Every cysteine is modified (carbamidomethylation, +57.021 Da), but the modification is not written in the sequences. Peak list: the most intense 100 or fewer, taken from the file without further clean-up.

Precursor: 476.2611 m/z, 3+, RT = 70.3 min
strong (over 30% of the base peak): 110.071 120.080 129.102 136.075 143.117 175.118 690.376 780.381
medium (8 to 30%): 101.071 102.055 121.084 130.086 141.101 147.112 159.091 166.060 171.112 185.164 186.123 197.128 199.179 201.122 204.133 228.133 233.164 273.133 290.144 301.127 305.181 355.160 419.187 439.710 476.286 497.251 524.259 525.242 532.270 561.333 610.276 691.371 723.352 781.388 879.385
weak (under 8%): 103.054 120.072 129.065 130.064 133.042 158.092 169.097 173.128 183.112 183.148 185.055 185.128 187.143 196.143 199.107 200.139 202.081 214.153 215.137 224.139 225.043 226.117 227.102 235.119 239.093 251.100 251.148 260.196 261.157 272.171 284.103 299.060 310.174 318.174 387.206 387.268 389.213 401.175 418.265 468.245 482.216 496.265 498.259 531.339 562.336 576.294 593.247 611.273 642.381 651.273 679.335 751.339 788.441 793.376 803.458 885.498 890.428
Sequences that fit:
- QLYHPEQLITGK | 99%
Error: -0.1 ppm
From protein: Tubulin alpha chain (MEDL_28900, A0A8S3S222)
Organism: Mytilus edulis
Residues the ladder does not order: Q1-H4, E6-L8
Fragment matches: 101.071 a1 | 102.055 imm(E) | 110.071 imm(H) | 129.102 y1-18 | 130.086 y1-17 | 136.075 imm(Y) | 147.112 y1 | 186.123 y2-18 | 201.122 y4-17^2+ | 204.133 y2 | 214.153 a2 | 224.139 b2-18 | 305.181 y3 | 355.160 int. PEQ | 418.265 y4 | 439.710 b7-18^2+ | 468.245 int. PEQL | 524.259 b4-18 | 525.242 b4-17 | 642.381 y6-17 | 751.339 b6-17 | 788.441 y7 | 885.498 y8

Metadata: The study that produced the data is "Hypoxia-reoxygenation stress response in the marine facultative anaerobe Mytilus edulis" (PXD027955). Origin (species): Mytilus edulis. The sample: material: digestive gland mitochondria; extract: phosphoprotein enrichment; treatment: hypoxia-reoxygenation (10 min anoxia, 15 min reoxygenation). The sample was digested using trypsin. The spectra were recorded on Q Exactive.